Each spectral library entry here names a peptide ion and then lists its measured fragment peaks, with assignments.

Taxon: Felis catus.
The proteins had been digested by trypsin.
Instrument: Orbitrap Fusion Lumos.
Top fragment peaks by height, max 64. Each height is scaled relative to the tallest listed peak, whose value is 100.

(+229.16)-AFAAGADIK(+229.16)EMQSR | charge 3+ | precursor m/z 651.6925
110.070 12
120.080 10 imm(F)
158.092 5 y1-17
166.063 4
175.118 10 y1
176.158 7
178.239 7
188.158 4
197.127 5
230.169 30 whole tag
273.211 8 a1
277.737 4
301.205 9 b1
320.700 4
330.272 4
358.724 4
359.211 10
376.274 18
438.580 4
438.698 4
448.274 13 b2
472.295 11
491.311 5 a3
504.277 4 y6^2
504.333 7
519.311 13 b3
521.247 8 y4
542.309 5
547.338 6
560.818 35 y7^2
571.362 15
582.315 6
590.347 8 b4
593.952 5
601.043 4
618.375 5
637.682 6
642.352 10
645.681 8 precursor-18^3
646.376 4
647.369 9 b5
695.401 10
716.912 12 b10^2
717.875 5 y11^2
731.457 9
750.468 7
753.399 12 y12^2
782.431 7 b11^2
826.929 13 y13^2
830.528 7
833.432 24 b7
834.424 4
862.450 12
866.395 6
889.453 11
897.463 5
897.967 100
962.503 8
963.445 13
1068.583 6
1094.502 8
1144.683 12
1147.695 7
1636.819 5
P(correct): 0.99